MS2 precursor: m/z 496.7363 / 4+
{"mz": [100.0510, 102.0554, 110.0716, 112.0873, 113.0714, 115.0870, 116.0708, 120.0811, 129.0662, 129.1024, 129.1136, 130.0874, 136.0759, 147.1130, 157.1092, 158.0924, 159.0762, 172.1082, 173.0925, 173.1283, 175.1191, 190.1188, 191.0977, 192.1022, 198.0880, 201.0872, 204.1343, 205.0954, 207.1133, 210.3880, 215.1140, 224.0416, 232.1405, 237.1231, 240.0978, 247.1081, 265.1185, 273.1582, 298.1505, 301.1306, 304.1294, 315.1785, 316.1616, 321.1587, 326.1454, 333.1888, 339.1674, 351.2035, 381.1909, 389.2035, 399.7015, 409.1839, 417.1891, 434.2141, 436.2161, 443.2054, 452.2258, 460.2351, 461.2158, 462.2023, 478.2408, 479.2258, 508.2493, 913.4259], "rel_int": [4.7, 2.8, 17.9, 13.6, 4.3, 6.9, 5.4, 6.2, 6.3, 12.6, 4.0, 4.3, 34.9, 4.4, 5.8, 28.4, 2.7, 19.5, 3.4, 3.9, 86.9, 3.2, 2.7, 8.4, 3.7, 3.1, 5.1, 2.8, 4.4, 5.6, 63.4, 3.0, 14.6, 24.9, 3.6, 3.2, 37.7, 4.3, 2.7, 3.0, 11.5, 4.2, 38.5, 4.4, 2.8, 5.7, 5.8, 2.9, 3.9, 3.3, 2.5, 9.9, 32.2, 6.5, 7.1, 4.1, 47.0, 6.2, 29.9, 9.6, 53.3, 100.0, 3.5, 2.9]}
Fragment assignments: 147.1130 y1 | 204.1343 y2 | 351.2035 y3 | 399.7015 y6^2 | 913.4259 y7 | 409.1839 b4 | 205.0954 b4^2 | 508.2493 b5 | 129.1024 y1-18 | 130.0874 y1-17 | 381.1909 a4 | 102.0554 E immonium | 110.0716 H immonium | 120.0811 F immonium | 136.0759 Y immonium
Suggested sequence: PSSHVYAETVDYHFFGK (75%)
Neutral mass: 1982.916 Da

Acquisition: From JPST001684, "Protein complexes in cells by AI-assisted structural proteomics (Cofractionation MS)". In terms of species, the sample is from Bacillus subtilis subsp. subtilis str. 168. The sample: strain: 168. Digestion enzyme: trypsin. The experiment used Q Exactive as its mass spectrometer.